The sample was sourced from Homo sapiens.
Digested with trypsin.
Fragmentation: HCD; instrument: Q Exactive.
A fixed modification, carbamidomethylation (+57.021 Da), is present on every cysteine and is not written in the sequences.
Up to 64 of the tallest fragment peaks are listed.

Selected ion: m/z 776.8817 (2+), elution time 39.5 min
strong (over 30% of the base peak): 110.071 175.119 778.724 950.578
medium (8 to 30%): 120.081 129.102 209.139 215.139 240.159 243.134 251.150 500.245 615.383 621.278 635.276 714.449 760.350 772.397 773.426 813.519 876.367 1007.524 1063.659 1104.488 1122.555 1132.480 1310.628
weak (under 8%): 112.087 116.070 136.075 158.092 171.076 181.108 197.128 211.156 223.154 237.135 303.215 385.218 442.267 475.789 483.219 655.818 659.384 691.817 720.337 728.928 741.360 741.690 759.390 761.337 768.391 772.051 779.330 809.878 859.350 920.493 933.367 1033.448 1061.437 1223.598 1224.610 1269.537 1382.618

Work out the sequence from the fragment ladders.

The precursor appears at m/z 776.8817 with charge 2+; its neutral mass is 1551.749 Da.

y-ion ladder, read starting at the C-terminus, from H2O plus a proton (19.018):
y1 175.119: +156.101 = R
y2 303.215: +128.096 = K
y? 659.384: +356.169 = an open gap
y? 773.426: +114.042 = N
y? 920.493: +147.067 = F
y? 1007.524: +87.031 = S
y? 1122.555: +115.031 = D
y? 1223.598: +101.043 = T
y? 1310.628: +87.030 = S
How far from the last y ion to MH+? 242.13 = a gap (could be E + L/I, or K + N, in either order)

From these steps alone: <gap 242.13>STDSFN<gap 356.169>KR.

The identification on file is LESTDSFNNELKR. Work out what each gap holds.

242.13 Da is LE, whose residues add up to 242.127.
356.169 Da is NEL, whose residues add up to 356.170.
The whole peptide comes to 1551.753 Da, against 1551.749 measured.

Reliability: high, 99%
Identified fragments: 112.087 imm(R-17) | 120.081 imm(F) | 158.092 y1-17 | 175.119 y1 | 215.139 a2 | 243.134 b2 | 303.215 y2 | 655.818 y11^2+ | 659.384 y5 | 720.337 y12^2+ | 773.426 y6 | 876.367 b8-18 | 920.493 y7 | 1007.524 y8 | 1122.555 y9 | 1223.598 y10 | 1224.610 y10 isotope | 1310.628 y11